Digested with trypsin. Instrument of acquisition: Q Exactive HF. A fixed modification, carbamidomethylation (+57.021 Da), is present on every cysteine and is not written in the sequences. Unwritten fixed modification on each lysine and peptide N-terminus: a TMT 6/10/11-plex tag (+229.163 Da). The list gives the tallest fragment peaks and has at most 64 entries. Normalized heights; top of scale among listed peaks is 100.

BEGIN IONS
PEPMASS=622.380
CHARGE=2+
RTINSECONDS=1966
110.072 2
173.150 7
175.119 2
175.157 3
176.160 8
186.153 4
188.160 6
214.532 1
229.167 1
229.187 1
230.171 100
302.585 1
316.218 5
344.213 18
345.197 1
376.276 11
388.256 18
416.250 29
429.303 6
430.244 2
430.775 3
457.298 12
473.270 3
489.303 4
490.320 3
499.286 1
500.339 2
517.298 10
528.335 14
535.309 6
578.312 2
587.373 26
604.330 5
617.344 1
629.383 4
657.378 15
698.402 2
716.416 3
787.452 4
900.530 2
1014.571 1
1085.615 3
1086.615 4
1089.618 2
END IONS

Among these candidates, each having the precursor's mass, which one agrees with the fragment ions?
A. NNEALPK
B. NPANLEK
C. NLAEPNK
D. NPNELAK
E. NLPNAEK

Candidate C.

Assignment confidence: firm, 99%
Ions assigned:
376.276	y1
490.320	y2
587.373	y3
716.416	y4
787.452	y5
900.530	y6
344.213	b1
457.298	b2
528.335	b3
657.378	b4
698.402	y4-H2O
316.218	a1
429.303	a2
500.339	a3
629.383	a4
230.171	intact tag